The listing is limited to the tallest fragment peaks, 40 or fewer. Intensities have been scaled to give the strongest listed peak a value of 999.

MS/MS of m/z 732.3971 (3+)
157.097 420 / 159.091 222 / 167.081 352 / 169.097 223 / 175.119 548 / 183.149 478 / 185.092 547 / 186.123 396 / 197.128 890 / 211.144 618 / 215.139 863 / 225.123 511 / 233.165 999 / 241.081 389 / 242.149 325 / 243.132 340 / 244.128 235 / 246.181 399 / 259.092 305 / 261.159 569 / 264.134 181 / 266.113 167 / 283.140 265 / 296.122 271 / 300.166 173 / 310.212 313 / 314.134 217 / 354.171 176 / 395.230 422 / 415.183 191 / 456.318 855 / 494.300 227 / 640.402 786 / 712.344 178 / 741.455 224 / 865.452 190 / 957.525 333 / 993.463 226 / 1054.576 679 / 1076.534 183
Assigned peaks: 233.165: a2, 246.181: y2, 261.159: b2, 296.122: internal PSE-H2O, 310.212: internal PLV, 314.134: internal PSE, 395.230: internal PSPL, 415.183: internal PSET, 456.318: y4, 494.300: internal PSPLV, 640.402: y6, 741.455: y7, 865.452: b7, 957.525: y9, 1054.576: y10
ID: IFFANK(cam)SYLPSETPSPLVK
Probability correct: 35%
Precursor neutral mass: 2194.169 Da

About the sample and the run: Digestion of the proteins employed trypsin. Precursors were fragmented using HCD.